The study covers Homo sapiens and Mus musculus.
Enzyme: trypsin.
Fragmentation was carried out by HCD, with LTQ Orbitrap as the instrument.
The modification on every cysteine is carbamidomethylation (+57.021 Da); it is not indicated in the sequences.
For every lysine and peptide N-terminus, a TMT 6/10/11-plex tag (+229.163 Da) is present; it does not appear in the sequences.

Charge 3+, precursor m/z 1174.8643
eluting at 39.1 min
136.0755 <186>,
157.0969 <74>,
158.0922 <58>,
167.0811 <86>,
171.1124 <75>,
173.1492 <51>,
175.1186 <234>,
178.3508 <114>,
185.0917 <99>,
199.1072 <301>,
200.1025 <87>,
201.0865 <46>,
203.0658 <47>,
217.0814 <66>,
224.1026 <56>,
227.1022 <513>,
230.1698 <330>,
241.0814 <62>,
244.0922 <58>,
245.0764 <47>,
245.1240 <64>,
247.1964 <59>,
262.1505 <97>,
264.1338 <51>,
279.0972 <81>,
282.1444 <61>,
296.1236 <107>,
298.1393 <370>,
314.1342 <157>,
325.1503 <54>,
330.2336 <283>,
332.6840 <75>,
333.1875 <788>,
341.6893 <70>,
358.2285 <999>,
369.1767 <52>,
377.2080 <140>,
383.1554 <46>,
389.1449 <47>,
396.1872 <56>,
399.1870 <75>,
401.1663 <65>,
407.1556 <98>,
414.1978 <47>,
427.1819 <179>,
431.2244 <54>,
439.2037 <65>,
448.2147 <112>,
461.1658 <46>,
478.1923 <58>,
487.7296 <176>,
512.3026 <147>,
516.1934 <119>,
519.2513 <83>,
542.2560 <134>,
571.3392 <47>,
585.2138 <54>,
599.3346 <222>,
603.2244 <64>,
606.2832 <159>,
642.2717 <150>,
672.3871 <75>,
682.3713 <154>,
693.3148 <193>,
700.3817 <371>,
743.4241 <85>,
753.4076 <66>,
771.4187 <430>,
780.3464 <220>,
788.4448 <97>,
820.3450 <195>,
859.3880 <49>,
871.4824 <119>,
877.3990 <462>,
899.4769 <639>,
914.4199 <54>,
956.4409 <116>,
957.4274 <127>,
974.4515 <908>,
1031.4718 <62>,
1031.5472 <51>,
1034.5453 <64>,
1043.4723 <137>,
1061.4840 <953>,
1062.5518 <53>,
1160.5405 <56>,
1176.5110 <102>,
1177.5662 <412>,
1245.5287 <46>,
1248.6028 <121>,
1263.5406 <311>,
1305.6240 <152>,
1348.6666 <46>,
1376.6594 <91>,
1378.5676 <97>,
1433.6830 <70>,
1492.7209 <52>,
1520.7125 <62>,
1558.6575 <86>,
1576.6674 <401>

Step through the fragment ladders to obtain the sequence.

The precursor is at m/z 1174.8643, its charge is 3+, and its neutral mass is 3521.571 Da.

Beginning at water plus a proton (19.018), read the y ions from the C-terminus:
y1 175.1186: +156.1008 = R
y2 262.1505: +87.0319 = S
y3 333.1875: +71.0370 = A
y4 448.2147: +115.0272 = D
y5 519.2513: +71.0366 = A
y6 606.2832: +87.0319 = S
y7 693.3148: +87.0316 = S
y8 780.3464: +87.0316 = S
y9 877.3990: +97.0526 = P
y10 974.4515: +97.0525 = P
y11 1061.4840: +87.0325 = S
y12 1176.5110: +115.0270 = D
y13 1263.5406: +87.0296 = S
y14 1378.5676: +115.0270 = D
y16 1576.6674: +198.0998 = maybe P + T; order not shown
Final y -> MH+: 1945.91 = an unread stretch

b-ion series, N-terminus onward, starting at 1.007 (a proton):
b1 358.2285: +357.2212 = Q with the terminal +229.16
b3 512.3026: +154.0741 = maybe G + P; order not shown
b4 599.3346: +87.0320 = S
b5 700.3817: +101.0471 = T
b6 771.4187: +71.0370 = A
b7 899.4769: +128.0582 = Q
b9 1177.5662: +278.0893 = maybe D + Y, or F + M, or M + M(+15.99); order not shown
b10 1248.6028: +71.0366 = A
b11 1305.6240: +57.0212 = G
b12 1376.6594: +71.0354 = A
b13 1433.6830: +57.0236 = G
b14 1520.7125: +87.0295 = S

From b 1520.7125, y 1576.6674 and the neutral mass: 426.21 = an unread stretch

That gives Q{154.0741}STAQ{278.0893}AGAGS{426.21}{198.0998}DSDSPPSSSADASR; these steps do not settle the rest.

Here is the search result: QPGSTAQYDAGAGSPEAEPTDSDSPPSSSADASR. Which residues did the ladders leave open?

PG accounts for the 154.0741 gap (calc. 154.074).
YD accounts for the 278.0893 gap (calc. 278.090).
PEAE accounts for the 426.21 gap (calc. 426.175).
PT accounts for the 198.0998 gap (calc. 198.100).
Its calculated mass is 3521.551 Da, and the precursor gives 3521.571.

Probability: 0.90
Peak identities: 136.0755 imm Y | 157.0969 internal-SP-CO | 158.0922 y1-NH3 | 167.0811 internal-SP-H2O | 171.1124 internal-PT-CO | 175.1186 y1 | 185.0917 internal-SP | 199.1072 internal-PT | 200.1025 internal-AQ | 201.0865 internal-EA | 203.0658 internal-DS | 217.0814 internal-TD | 227.1022 internal-PE | 230.1698 cleaved tag | 244.0922 internal-DAG | 245.1240 y2-NH3 | 262.1505 y2 | 264.1338 internal-SPP-H2O | 279.0972 internal-YD | 282.1444 internal-SPP | 296.1236 internal-SPE-H2O | 298.1393 internal-PEA | 314.1342 internal-SPE | 330.2336 a1 | 333.1875 y3 | 358.2285 b1 | 369.1767 internal-SPPS | 399.1870 internal-AEPT | 401.1663 internal-PTDS | 407.1556 internal-QYD | 414.1978 internal-PGSTA | 427.1819 internal-PEAE | 439.2037 y9++ | 448.2147 y4 | 478.1923 internal-AQYD | 487.7296 y10++ | 512.3026 b3 | 516.1934 internal-PTDSD | 519.2513 y5 | 542.2560 internal-PGSTAQ | 571.3392 a4 | 599.3346 b4 | 603.2244 internal-PTDSDS | 606.2832 y6 | 672.3871 a5 | 682.3713 b5-H2O | 693.3148 y7 | 700.3817 b5 | 743.4241 a6 | 753.4076 b6-H2O | 771.4187 b6 | 780.3464 y8 | 859.3880 y9-H2O | 871.4824 a7 | 877.3990 y9 | 899.4769 b7 | 956.4409 y10-H2O | 957.4274 y10-NH3 | 974.4515 y10 | 1043.4723 y11-H2O | 1061.4840 y11 | 1160.5405 b9-NH3 | 1176.5110 y12 | 1177.5662 b9 | 1245.5287 y13-H2O | 1248.6028 b10 | 1263.5406 y13 | 1305.6240 b11 | 1348.6666 a12 | 1376.6594 b12 | 1378.5676 y14 | 1433.6830 b13 | 1492.7209 a14 | 1520.7125 b14 | 1558.6575 y16-H2O | 1576.6674 y16